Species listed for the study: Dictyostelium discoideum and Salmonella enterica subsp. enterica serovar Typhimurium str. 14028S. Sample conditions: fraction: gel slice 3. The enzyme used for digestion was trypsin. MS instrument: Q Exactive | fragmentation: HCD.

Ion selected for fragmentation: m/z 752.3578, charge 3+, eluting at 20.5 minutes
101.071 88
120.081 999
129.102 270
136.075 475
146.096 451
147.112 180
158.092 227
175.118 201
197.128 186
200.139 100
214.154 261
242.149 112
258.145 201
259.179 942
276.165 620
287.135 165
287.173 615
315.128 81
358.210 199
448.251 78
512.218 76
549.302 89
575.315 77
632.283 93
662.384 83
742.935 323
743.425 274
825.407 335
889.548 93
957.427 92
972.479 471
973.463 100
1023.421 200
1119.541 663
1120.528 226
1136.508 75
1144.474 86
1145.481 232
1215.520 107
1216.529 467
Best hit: SHM(+15.99)FLYNNIFFSYALDTR
ID confidence: 0.90
PTMs: oxidation on M3; Elemental formula: C105H147N25O29S; From protein: Clustered mitochondria protein homolog (clua, O15818); Taxon: Dictyostelium discoideum; Residues whose order the peaks leave open: S1-L5, Y6-N8, S12-Y13, A14-D16
Peak identities: F immonium = 120.08, Y immonium = 136.08, y1-NH3+ = 158.09, y1+ = 175.12, y2+ = 276.17, b8++ = 512.22, y5+ = 575.32, b5+ = 632.28, y7+ = 825.41, y8+ = 972.48, b8+ = 1023.42, y9+ = 1119.54, b9+ = 1136.51